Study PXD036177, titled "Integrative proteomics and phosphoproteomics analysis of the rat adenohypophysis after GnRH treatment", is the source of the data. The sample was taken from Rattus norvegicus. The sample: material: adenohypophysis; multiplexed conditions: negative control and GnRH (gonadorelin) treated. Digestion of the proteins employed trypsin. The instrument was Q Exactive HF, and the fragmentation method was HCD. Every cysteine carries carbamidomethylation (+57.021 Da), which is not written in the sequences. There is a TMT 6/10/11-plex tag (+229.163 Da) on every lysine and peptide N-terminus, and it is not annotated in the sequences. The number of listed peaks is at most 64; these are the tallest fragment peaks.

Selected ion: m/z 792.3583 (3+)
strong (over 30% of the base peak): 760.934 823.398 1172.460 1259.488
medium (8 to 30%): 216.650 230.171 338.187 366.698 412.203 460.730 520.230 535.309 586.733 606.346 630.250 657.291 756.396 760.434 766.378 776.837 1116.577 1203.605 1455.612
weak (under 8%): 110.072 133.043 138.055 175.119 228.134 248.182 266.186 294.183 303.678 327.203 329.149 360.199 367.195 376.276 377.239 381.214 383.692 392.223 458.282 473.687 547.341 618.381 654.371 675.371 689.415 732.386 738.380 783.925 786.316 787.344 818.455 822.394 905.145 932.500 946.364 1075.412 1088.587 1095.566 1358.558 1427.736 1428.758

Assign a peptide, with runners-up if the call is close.
FSAACGPPVSPECEHCGQR
How sure: firm

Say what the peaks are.
110.072 Imm-H | 133.043 Imm-C(cam) | 175.119 y1 | 230.171 tag ion | 294.183 internal PPV | 329.149 y5++ | 360.199 y3 | 377.239 b1 | 381.214 internal PPVS | 473.687 y7++ | 520.230 y4 | 535.309 b3 | 586.733 y9++ | 606.346 b4 | 630.250 y10++ | 657.291 y5 | 738.380 a5 | 766.378 b5 | 776.837 y13++ | 823.398 b6 | 946.364 y7 | 1075.412 y8 | 1116.577 b9 | 1172.460 y9 | 1203.605 b10 | 1259.488 y10 | 1358.558 y11 | 1455.612 y12

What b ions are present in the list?
b1, b3, b4, b5, b6, b9 and b10.

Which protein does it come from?
tRNA (guanine(26)-N(2))-dimethyltransferase (Trmt1, A0A140UHW6), residues 371 to 389.